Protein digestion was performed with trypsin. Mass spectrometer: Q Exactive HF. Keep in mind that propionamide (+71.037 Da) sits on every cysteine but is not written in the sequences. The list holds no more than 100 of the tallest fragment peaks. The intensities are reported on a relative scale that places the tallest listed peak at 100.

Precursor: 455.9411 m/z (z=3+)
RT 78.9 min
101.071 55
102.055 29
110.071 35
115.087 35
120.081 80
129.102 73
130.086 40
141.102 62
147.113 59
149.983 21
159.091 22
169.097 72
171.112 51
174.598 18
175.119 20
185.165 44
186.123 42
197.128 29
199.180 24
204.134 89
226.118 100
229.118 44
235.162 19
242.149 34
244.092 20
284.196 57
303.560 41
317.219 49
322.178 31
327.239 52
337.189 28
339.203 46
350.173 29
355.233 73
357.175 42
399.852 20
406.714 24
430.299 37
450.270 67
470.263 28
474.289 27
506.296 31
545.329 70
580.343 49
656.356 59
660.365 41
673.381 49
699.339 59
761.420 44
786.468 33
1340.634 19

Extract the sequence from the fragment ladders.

Neutral precursor mass: 1364.801 Da, from m/z 455.9411 at charge 3+.

From a start of water plus a proton (19.018), the y ions read from the C-terminal end:
y1 147.113: +128.095 = K
y2 204.134: +57.021 = G
y3 317.219: +113.085 = L/I
y4 430.299: +113.080 = L/I
y5 545.329: +115.030 = D
y6 673.381: +128.052 = Q
y7 786.468: +113.087 = L/I
Delta mass, final y ion to intact peptide (MH+): 579.34 = a gap, left open

b series, N-terminal residue first, counted from a proton (1.007):
b2 171.112: +170.105 = a mass that would fit A + V, or G + L/I
b3 284.196: +113.084 = L/I
b4 355.233: +71.037 = A
b6 580.343: +225.110 = a mass that would fit P + Q

Reading, N- to C-terminus: <170.105>LA<225.110>LQDLLGK (unresolved stretches are given as masses). L stands for leucine or isoleucine, which have the same mass.

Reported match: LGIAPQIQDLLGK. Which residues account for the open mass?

LG weighs 170.106, for the gap of 170.105.
PQ weighs 225.111, for the gap of 225.110.
Whole peptide: calculated 1364.803 Da, measured 1364.801.

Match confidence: 99%
Fragment ions:
y1: 147.113
y2: 204.134
y3: 317.219
y4: 430.299
y5: 545.329
y6: 673.381
y7: 786.468
y9^2: 506.296
b2: 171.112
b3: 284.196
b4: 355.233
b6: 580.343
y1-18: 129.102
y1-17: 130.086
y2-18: 186.123
y6-17: 656.356
a4: 327.239
parent-17^3: 450.270
internal GIA: 242.149
internal PQI: 339.203
internal IQD: 357.175
internal IQDL: 470.263
immonium Q: 101.071